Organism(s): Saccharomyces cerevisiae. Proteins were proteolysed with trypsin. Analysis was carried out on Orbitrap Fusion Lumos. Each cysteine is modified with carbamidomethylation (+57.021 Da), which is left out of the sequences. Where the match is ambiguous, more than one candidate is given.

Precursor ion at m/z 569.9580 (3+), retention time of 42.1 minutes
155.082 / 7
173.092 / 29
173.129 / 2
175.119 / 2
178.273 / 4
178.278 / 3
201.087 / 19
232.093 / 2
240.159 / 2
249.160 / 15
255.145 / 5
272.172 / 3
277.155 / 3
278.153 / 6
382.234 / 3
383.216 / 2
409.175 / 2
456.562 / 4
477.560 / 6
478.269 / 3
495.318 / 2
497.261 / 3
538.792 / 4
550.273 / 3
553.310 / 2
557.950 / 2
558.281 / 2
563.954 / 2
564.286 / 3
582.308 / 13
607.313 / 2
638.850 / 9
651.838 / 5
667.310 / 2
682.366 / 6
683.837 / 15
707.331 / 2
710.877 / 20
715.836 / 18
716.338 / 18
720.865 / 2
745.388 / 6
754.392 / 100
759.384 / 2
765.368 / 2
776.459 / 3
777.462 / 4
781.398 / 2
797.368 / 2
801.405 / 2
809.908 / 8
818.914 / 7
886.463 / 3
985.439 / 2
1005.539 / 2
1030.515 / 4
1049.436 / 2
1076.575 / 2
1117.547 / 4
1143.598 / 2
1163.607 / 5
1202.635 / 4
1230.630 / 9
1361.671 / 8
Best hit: AESGSLSALREESLMK
Match probability: 0.99
Alternative assignments: n/a
Modifications: none; Theoretical neutral mass: 1706.8509 Da; Precursor mass error: +0.7 ppm; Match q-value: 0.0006
Assignments:
mz,ion
173.092,a2
201.087,b2
232.093,internal-SGS
278.153,y2
478.269,y4
538.792,y9^2+
563.954,p-H2O^3+
564.286,p-NH3^3+
582.308,y10^2+
607.313,y5
638.850,y11^2+
682.366,y12^2+
710.877,y13^2+
745.388,y14-H2O^2+
754.392,y14^2+
809.908,y15-H2O^2+
818.914,y15^2+
1005.539,y8
1076.575,y9
1163.607,y10